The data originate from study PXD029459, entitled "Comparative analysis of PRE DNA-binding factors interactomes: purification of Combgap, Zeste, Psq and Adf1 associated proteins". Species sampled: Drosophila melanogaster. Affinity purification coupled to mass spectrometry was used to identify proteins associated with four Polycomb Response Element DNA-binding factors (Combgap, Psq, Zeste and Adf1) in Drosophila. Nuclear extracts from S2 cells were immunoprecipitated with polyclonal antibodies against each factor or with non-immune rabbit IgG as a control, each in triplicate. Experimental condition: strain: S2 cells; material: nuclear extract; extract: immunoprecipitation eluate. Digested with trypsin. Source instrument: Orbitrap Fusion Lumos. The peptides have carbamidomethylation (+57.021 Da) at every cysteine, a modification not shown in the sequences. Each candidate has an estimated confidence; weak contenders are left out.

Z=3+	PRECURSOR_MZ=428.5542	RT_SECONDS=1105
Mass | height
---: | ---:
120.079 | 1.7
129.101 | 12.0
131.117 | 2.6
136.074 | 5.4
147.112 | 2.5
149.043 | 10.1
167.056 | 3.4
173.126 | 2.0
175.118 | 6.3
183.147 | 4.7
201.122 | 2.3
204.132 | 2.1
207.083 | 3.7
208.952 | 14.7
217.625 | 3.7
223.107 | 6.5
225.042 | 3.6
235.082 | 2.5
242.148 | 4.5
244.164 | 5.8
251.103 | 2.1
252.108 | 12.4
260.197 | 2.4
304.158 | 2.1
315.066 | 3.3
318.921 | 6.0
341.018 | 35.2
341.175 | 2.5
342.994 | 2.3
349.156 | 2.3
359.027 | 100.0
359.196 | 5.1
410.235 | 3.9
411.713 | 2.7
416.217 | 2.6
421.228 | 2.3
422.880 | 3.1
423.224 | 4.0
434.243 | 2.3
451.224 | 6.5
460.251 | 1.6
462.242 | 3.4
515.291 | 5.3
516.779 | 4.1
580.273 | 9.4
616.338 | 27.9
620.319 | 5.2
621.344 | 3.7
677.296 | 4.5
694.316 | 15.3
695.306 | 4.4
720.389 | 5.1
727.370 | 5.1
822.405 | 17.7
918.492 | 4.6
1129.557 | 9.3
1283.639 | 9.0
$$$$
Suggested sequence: HNPIKNEFER 99%
Monoisotopic mass: 1282.6418 Da
Intensity explained: 26%
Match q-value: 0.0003
From protein: AT02057p (Sgip1, Q6AWD5)
Residues: 181-190
Species: Drosophila melanogaster
Order taken from the database: H1-N2
Fragment annotation:
mz,ion
175.118,y1 +R
304.158,y2 +E
451.224,y3 +F
580.273,y4 +E
694.316,y5 +N
822.405,y6 +K
411.713,y6 2+
516.779,y8 2+ +PI
252.108,b2 +HN
349.156,b3 +P
462.242,b4 +I
677.296,y5-NH3
1129.557,y9-NH3
235.082,b2-NH3
422.880,prec-NH3 3+
1283.639,prec
120.079,F immonium